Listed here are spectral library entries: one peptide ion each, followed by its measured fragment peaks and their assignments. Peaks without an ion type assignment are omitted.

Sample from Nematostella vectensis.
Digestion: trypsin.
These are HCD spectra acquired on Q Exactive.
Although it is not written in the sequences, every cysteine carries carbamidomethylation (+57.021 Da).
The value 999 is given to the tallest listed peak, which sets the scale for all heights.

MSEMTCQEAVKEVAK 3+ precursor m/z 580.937
129.10: 999 [y1-H2O]
130.09: 273 [y1-NH3]
147.11: 504 [y1]
189.09: 161 [internal SE-CO]
191.08: 542 [a2]
201.07: 159 [b2-H2O]
201.12: 389 [y2-NH3]
217.08: 323 [internal SE]
218.15: 306 [y2]
219.08: 340 [b2]
233.10: 155 [internal MT]
330.11: 284 [b3-H2O]
348.12: 220 [b3]
428.25: 174 [y4-H2O]
446.26: 164 [y4]
574.36: 290 [y5]
631.82: 754 [y11 2+]
697.34: 502 [y12 2+]
744.47: 253 [y7]
752.86: 171 [y13-H2O 2+]
761.86: 488 [y13 2+]
796.38: 173 [y14-H2O 2+]
805.38: 962 [y14 2+]
873.50: 265 [y8]
1001.56: 179 [y9]
1161.60: 156 [y10]
ID confidence: 99%

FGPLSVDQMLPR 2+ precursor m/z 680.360
101.07: 47 [Imm-Q]
104.05: 42 [Imm-M]
120.08: 418 [Imm-F]
155.08: 173 [internal GP]
175.12: 90 [y1]
183.15: 544 [internal PL-CO]
201.12: 216 [internal LS]
205.10: 42 [b2]
211.14: 165 [internal PL]
268.17: 93 [internal GPL]
272.17: 407 [y2]
298.18: 94 [internal PLS]
302.15: 246 [b3]
385.26: 131 [y3]
516.30: 85 [y4]
569.30: 123 [y10-H2O 2+]
578.31: 400 [y10 2+]
644.36: 240 [y5]
759.38: 390 [y6]
858.45: 405 [y7]
945.48: 999 [y8]
1058.57: 192 [y9]
ID confidence: 99%